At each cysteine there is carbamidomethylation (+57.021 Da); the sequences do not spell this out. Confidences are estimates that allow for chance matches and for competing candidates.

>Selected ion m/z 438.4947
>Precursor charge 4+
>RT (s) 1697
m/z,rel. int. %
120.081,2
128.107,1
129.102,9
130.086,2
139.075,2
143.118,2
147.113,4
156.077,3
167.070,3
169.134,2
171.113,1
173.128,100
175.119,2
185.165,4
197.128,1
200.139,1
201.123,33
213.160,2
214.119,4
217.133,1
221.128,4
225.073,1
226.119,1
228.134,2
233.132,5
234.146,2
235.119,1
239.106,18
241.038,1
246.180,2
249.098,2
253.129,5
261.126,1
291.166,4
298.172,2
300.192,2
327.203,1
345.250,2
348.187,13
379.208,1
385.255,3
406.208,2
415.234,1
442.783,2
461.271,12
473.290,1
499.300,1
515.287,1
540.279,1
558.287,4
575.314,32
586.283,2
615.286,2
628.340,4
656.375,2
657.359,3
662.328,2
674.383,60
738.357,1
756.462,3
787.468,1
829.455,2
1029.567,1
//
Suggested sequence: LQHPFVTVDSNKPIR
Probability correct: 45%
Alternatives: n/a
Precursor neutral mass: 1749.950 Da
Annotated peaks: 175.119 -> y1 | 385.255 -> y3 | 829.455 -> y7 | 415.234 -> y7++ | 1029.567 -> y9 | 515.287 -> y9++ | 379.208 -> b3 | 120.081 -> imm(F)

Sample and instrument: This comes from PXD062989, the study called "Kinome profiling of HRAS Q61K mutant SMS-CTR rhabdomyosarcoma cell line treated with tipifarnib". The biological source of the sample is Homo sapiens. Study of adaptive kinome responses to the farnesyltransferase inhibitor tipifarnib in an HRAS Q61K mutant fusion-negative rhabdomyosarcoma cell line. Cells were exposed to 100 nM tipifarnib for 24 or 48 hours, and active kinases were captured by multiplexed kinase inhibitor beads for LC-MS profiling. Conditions of this sample: strain: SMS-CTR; material: rhabdomyosarcoma cell line; genotype: HRAS Q61K mutant; extract: multiplexed kinase inhibitor bead enrichment. Peptides were produced with trypsin as the protease. For these measurements the instrument was Q Exactive HF and fragmentation was done by HCD.